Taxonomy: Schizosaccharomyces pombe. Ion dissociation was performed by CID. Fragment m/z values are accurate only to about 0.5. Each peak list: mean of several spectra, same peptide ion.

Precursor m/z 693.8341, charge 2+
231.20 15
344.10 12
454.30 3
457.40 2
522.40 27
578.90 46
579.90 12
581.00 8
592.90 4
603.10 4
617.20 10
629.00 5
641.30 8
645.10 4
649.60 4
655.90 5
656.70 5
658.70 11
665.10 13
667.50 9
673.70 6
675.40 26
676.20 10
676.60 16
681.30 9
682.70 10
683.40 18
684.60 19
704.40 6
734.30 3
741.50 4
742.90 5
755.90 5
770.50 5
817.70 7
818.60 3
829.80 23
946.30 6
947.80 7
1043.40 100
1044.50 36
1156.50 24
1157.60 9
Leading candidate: TELPELSYC[Carbamidomethyl]FK (almost certain)
Theoretical neutral mass: 1385.6537 Da
Matched intensity: 59%
Protein match: Midasin (mdn1, O94248)
Residues: 3732-3742
Order not fixed by the main ion series: T1-E2, E5-L6, C9-K11
Assigned peaks:
231.20 15 b2
344.10 12 b3
454.30 3 y3
457.40 2 unknown
522.40 27 y8++
578.90 46 y9++
579.90 12 unknown
581.00 8 unknown
592.90 4 unknown
603.10 4 unknown
617.20 10 y4
629.00 5 unknown
641.30 8 unknown
645.10 4 unknown
649.60 4 unknown
655.90 5 unknown
656.70 5 unknown
658.70 11 unknown
665.10 13 unknown
667.50 9 unknown
673.70 6 unknown
675.40 26 unknown
676.20 10 unknown
676.60 16 unknown
681.30 9 unknown
682.70 10 unknown
683.40 18 b6
684.60 19 parent-H2O++
704.40 6 unknown
734.30 3 unknown
741.50 4 unknown
742.90 5 unknown
755.90 5 unknown
770.50 5 b7
817.70 7 unknown
818.60 3 unknown
829.80 23 unknown
946.30 6 y7
947.80 7 unknown
1043.40 100 y8
1044.50 36 y8 13C
1156.50 24 y9
1157.60 9 y9 13C